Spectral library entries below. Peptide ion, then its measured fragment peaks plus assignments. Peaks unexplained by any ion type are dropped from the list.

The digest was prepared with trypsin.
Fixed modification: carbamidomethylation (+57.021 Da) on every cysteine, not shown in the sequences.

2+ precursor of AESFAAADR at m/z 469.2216
102.055 | 0.31 [Imm-E]
115.086 | 0.06 [AA-28 internal]
120.081 | 0.29 [Imm-F]
143.082 | 0.08 [AA internal]
158.093 | 0.13 [y(1)-17]
173.092 | 0.62 [a(2)]
175.119 | 0.56 [y(1)]
201.087 | 0.58 [b(2)]
207.113 | 0.31 [SF-28 internal]
235.107 | 0.11 [SF internal]
270.109 | 0.14 [b(3)-18]
273.120 | 0.08 [y(2)-17]
288.120 | 0.07 [b(3)]
306.144 | 0.11 [SFA internal]
361.182 | 0.15 [y(3)]
432.220 | 0.47 [y(4)]
503.257 | 0.90 [y(5)]
650.327 | 0.30 [y(6)]
737.357 | 1.00 [y(7)]
866.403 | 0.07 [y(8)]
Confidence: very high, 99%

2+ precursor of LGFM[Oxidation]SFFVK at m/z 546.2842
120.081 | 1.00 [Imm-F]
129.102 | 0.11 [y(1)-18]
130.086 | 0.18 [y(1)-17]
143.117 | 0.10 [a(2)]
147.113 | 0.25 [y(1)]
171.113 | 0.14 [b(2)]
246.181 | 0.16 [y(2)]
318.183 | 0.08 [b(3)]
352.132 | 0.06 [GFM[Oxidation] internal]
382.178 | 0.10 [SFF internal]
393.248 | 0.14 [y(3)]
540.320 | 0.08 [y(4)]
627.351 | 0.32 [y(5)]
710.388 | 0.21 [y(6)-64]
774.386 | 0.21 [y(6)]
857.455 | 0.12 [y(7)-64]
914.472 | 0.33 [y(8)-64]
Confidence: very high, 99%